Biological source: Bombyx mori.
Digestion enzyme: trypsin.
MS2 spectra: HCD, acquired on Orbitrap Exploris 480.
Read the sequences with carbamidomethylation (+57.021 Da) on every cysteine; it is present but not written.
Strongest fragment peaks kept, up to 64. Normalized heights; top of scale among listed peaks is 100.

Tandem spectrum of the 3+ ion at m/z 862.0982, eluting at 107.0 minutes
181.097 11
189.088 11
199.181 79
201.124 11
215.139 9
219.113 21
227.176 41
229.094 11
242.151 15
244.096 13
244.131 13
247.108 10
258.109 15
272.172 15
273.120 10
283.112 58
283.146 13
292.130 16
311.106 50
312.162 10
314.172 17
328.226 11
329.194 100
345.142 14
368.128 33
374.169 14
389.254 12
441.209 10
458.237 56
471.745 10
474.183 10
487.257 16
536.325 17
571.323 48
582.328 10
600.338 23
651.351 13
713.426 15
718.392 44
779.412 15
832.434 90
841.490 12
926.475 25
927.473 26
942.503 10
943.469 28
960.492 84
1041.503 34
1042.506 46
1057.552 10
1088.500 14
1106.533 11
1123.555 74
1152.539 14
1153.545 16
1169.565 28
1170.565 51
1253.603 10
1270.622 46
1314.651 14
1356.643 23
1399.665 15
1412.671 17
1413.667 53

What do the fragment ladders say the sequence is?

The precursor's neutral mass is 2583.273 Da, given m/z 862.0982 and charge 3+.

y-ion ladder, read starting at the C-terminus, from H2O plus a proton (19.018):
y2 272.172: +253.154 = perhaps P + R (order unknown)
y3 329.194: +57.022 = G
y4 458.237: +129.043 = E
y5 571.323: +113.086 = L/I
y6 718.392: +147.069 = F
y7 832.434: +114.042 = N
y8 960.492: +128.058 = Q
y9 1123.555: +163.063 = Y
y10 1270.622: +147.067 = F
y11 1399.665: +129.043 = E
From the last y ion up to MH+: 1184.62 = a gap of unknown composition

For the b series, read from the N-terminus and start from a proton (1.007):
b2 227.176: +226.169 = tentatively L/I + L/I
b3 328.226: +101.050 = T
b ion 600.338: +272.112 = a gap of unknown composition
b ion 713.426: +113.088 = L/I
b ion 841.490: +128.064 = Q
b ion 1057.552: +216.062 = perhaps D + T, or E + S (order unknown)
b ion 1314.651: +257.099 = perhaps A + W, or C(+57.02) + P, or E + Q (order unknown)

The complement of y 1399.665 lies 128.07 from b 1057.552: Q

That gives [226.169 Da]T[272.112 Da]LQ[216.062 Da]QEFYQNFLEG[253.154 Da]; these steps do not settle the rest. I and L are not distinguished.

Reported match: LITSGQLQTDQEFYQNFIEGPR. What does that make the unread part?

LI accounts for the 226.169 gap (calc. 226.168).
SGQ accounts for the 272.112 gap (calc. 272.112).
TD accounts for the 216.062 gap (calc. 216.075).
PR accounts for the 253.154 gap (calc. 253.154).
Whole peptide: calculated 2583.261 Da, measured 2583.273.

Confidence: almost certain, 99%
Assigned peaks:
ion	m/z
internal TS	189.088
a2	199.181
internal IT	215.139
b2	227.176
internal QL	242.151
internal DQ	244.096
internal QE	258.109
y2	272.172
internal SGQ	273.120
internal YQ	292.130
b3	328.226
y3	329.194
internal QTD	345.142
internal TSGQ	374.169
y4-NH3	441.209
y4	458.237
y8-H2O²⁺	471.745
internal TDQE	474.183
y5	571.323
b6-H2O	582.328
b6	600.338
b7	713.426
y6	718.392
y7	832.434
b8	841.490
y8-NH3	943.469
y8	960.492
b10	1057.552
y9-NH3	1106.533
y9	1123.555
y20-H2O²⁺	1170.565
y10-NH3	1253.603
y10	1270.622
b12	1314.651
y11	1399.665